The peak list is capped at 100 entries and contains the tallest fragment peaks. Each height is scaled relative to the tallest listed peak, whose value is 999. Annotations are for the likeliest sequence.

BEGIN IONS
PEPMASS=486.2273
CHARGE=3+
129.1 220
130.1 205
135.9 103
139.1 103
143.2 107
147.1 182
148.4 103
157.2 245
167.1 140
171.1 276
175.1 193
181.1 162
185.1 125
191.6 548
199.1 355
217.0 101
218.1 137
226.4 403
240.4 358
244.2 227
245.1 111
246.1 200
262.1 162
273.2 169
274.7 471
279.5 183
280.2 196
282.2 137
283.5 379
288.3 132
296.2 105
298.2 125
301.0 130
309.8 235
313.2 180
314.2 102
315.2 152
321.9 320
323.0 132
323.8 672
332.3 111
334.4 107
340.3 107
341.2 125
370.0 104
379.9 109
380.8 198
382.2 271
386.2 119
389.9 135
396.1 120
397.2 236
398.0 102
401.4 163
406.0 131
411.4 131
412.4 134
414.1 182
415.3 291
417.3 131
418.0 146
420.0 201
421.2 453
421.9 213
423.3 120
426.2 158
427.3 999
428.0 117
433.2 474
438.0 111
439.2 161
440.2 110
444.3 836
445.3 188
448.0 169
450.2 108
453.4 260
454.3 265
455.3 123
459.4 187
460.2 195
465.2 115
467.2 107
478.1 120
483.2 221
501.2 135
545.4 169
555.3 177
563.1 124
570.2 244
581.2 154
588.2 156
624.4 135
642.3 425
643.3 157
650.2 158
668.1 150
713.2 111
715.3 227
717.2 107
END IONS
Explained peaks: 129.1 = a1 or y1-H2O; 147.1 = y1; 244.2 = b2; 246.1 = y2; 321.9 = y6 2+; 386.2 = y7 2+; 444.3 = y4; 445.3 = y4 isotope; 501.2 = b5-H3PO4; 545.4 = y5; 642.3 = y6; 643.3 = y6 isotope
Hits: {"RSSTS(+79.97)SEPTPTVK": 0.30, "RSS(+79.97)TSSEPTPTVK": 0.30, "RSST(+79.97)SSEPTPTVK": 0.20, "RSSTSS(+79.97)EPTPTVK": 0.15}
Localization is not certain.
Source protein: Cytospin-A (Specc1l, Q2KN98) | Taxon: Mus musculus | Neutral mass: 1455.660 Da

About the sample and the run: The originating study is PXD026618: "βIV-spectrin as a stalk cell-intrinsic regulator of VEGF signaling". Derived from Mus musculus. Instrument | Orbitrap Fusion Lumos. The fragment scans are low resolution (about ±0.5 m/z).